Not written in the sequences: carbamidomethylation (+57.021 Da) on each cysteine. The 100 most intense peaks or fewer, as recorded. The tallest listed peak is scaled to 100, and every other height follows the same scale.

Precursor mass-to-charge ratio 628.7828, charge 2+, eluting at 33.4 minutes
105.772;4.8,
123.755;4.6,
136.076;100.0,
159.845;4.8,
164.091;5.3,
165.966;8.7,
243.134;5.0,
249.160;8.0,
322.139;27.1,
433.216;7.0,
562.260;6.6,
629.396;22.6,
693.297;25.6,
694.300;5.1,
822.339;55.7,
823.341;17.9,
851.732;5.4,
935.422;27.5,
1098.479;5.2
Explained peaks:
y(4)+: 433.22
y(5)+ +E: 562.26
y(6)+ +M: 693.30
y(7)+ +E: 822.34
y(8)+ +I: 935.42
y(9)+ +Y: 1098.48
b(3)+ +TGY: 322.14
internal IE: 243.13
Imm-Y: 136.08
y(6)+ iso1: 694.30
y(7)+ iso1: 823.34
Match: TGYIEMENGSR (0.99)
Molecular formula: C51H81N15O20S | Calculated monoisotopic mass: 1255.5503 Da | Intensity explained: 81%

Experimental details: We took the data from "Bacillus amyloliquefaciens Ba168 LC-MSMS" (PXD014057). The sample material stems from Bacillus amyloliquefaciens. Sample conditions: strain: Ba168 (CGMCC 6462); material: culture supernatant proteins; medium: inorganic nitrogen medium (glucose, ammonium sulfate); time: 72 h; extract: ammonium sulfate precipitate, tryptic digest. Proteins were proteolysed with trypsin. Measured on Q Exactive.